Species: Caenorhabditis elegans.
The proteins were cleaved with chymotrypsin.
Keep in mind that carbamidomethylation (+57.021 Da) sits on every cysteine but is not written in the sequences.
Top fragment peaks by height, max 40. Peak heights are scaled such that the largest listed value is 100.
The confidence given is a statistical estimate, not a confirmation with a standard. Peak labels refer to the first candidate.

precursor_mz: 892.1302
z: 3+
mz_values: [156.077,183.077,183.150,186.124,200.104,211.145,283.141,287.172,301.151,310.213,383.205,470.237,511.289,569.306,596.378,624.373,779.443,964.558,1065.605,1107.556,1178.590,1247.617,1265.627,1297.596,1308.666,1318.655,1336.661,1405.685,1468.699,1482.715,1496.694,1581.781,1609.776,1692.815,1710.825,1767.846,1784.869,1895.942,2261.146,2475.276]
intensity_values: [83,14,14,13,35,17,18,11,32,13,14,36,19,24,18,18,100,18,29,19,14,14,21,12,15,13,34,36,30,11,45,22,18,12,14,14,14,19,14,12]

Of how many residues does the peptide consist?
It contains 26 residues.

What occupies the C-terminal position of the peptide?
Histidine, symbol H.

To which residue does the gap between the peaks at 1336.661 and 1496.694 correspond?
Spacing 160.033 -> cysteine (C) with carbamidomethylation, residue mass 160.031.

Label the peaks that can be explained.
y1 at 156.077, y4 at 383.205, y5 at 470.237, y6 at 569.306, y8 at 779.443, y10 at 964.558, y11 at 1065.605, y22 at 2261.146, y24 at 2475.276, b2 at 200.104, b3 at 301.151, b10 at 1107.556, b11 at 1178.590, b12 at 1265.627, b13 at 1336.661, b14 at 1496.694, b15 at 1609.776, b16 at 1710.825, b17 at 1767.846, b18 at 1895.942, b2-NH3 at 183.077, b3-H2O at 283.141, b12-H2O at 1247.617, b13-H2O at 1318.655, b16-H2O at 1692.815, a13 at 1308.666, a14 at 1468.699, a15 at 1581.781, internal-PI-CO at 183.150, internal-GK at 186.124, internal-PI at 211.145, internal-TGK at 287.172, internal-PIV at 310.213, internal-PIVSGG at 511.289

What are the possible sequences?
- AQTIGHLDRDASACITGKPIVSGGIH (99%)

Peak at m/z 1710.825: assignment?
m/z: 1710.825 | Ion: b16 | Description: the first 16 residues (AQTIGHLDRDASACIT), charge 1+

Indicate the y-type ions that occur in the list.
y1, y4, y5, y6, y8, y10, y11, y22 and y24.

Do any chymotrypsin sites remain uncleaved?
1, on the C-terminal side of L7.

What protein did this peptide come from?
Glutamate dehydrogenase (gdh-1, Q23621), residues 219 to 244.